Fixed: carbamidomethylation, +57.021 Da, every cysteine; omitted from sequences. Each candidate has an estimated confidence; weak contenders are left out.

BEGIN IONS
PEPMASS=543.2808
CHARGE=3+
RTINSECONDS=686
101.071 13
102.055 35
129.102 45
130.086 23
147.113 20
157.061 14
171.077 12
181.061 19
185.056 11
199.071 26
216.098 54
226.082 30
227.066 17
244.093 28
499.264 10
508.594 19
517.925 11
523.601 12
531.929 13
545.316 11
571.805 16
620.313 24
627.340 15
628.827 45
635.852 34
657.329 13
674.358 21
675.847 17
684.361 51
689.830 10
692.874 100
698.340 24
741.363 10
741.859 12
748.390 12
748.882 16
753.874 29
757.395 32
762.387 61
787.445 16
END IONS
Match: NENARQQLERQNK (99%)
Mods: none; Formula: C64H110N26O24; Intensity explained: 64%; Backbone bonds with an ion: 8 of 12; Protein's organism: Mus musculus; Measured neutral mass: 1626.821 Da
Labelled peaks: 147.113 y1, 545.316 y4, 674.358 y5, 787.445 y6, 635.852 y10^2+, 692.874 y11^2+, 757.395 y12^2+, 244.093 b2, 620.313 b10^2+, 741.363 b12^2+, 129.102 y1-H2O, 130.086 y1-NH3, 657.329 y5-NH3, 627.340 y10-NH3^2+, 684.361 y11-NH3^2+, 748.390 y12-H2O^2+, 748.882 y12-NH3^2+, 226.082 b2-H2O, 227.066 b2-NH3, 216.098 a2, 101.071 immonium Q, 102.055 immonium E, 741.859 b12^2+ 13C

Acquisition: The sample is from Mus musculus. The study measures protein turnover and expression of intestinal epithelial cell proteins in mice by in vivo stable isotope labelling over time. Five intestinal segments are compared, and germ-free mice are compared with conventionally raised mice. The sample: fraction: SAX fraction pH 11. Protein digestion was performed with trypsin. Frag. method: HCD.